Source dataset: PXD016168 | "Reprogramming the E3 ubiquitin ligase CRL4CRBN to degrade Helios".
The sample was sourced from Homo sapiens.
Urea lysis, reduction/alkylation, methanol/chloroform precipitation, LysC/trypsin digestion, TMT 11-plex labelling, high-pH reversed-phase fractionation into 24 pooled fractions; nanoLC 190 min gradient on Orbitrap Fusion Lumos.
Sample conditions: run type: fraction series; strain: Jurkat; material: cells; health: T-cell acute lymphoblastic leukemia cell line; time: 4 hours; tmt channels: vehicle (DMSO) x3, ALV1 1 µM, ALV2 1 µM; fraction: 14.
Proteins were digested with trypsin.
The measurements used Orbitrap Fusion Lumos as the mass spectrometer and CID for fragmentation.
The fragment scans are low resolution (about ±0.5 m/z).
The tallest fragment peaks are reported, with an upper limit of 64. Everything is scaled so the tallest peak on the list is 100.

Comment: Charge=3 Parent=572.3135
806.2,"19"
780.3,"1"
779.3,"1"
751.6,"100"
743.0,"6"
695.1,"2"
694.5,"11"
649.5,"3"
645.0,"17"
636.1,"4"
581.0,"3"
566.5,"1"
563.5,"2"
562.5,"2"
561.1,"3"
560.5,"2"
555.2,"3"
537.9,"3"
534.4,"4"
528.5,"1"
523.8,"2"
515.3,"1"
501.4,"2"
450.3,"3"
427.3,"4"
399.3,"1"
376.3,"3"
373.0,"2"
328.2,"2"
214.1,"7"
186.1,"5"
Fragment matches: 186.1 = a2 | 214.1 = b2 | 328.2 = b3 | 376.3 = y1 | 427.3 = b4 | 450.3 = y5++ | 523.8 = y6++ | 555.2 = b5 | 562.5 = y2 | 581.0 = y7++ | 645.0 = y8++ | 649.5 = y3 | 694.5 = y9++ | 751.6 = y10++
Call: NVNVQNFHISWK(tmt)
Confidence: secure, 99%
PTMs: a TMT 6/10/11-plex tag on K12
Chemical formula: C76[13C]4H120N21[15N]O20
Precursor mass error: +1.9 ppm
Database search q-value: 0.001
Protein: Alpha-actinin-4 (ACTN4, O43707)
Protein positions: 182-193
Protein's organism: Homo sapiens
Order taken from the database: N1-V2, H8-I9